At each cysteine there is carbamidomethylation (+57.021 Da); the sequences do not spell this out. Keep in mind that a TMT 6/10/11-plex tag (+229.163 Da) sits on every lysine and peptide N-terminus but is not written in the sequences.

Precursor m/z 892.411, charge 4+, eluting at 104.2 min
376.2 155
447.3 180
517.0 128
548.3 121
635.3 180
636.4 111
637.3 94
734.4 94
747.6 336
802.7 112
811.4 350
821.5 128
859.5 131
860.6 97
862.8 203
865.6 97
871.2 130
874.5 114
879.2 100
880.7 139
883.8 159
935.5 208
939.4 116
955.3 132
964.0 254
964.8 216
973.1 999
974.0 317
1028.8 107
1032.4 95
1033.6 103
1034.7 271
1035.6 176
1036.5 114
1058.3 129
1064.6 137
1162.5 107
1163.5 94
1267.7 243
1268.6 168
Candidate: VYELSNVQEDSQPMCYSNCPDGQSTAK via the M+1 peak, 60%; or VYELSNVQEDSQPMCYSNCPDGQ[Deamidated]STAK, 20%; or VYELSNVQEDSQPMCYSN[Deamidated]CPDGQSTAK, 5%
Peak identities for the leading candidate: y1 at 376.2; y2 at 447.3; y3 at 548.3; y4 at 635.3; b4 at 734.4; b11(2+) at 747.6; b12(2+) at 811.4; b5 at 821.5; y7 or b6 at 935.5; y15-H2O(2+) at 964.0; y15(2+) at 973.1; y8 at 1032.4; b8 at 1162.5; b8 13C at 1163.5; b19(2+) at 1267.7

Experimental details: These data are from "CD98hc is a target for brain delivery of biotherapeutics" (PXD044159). The sample was taken from Homo sapiens. Enzyme used for proteolysis: trypsin. Tandem mass spectra were obtained on Orbitrap Fusion by means of CID fragmentation. Low-resolution MS/MS; allow 0.5 m/z on fragment masses.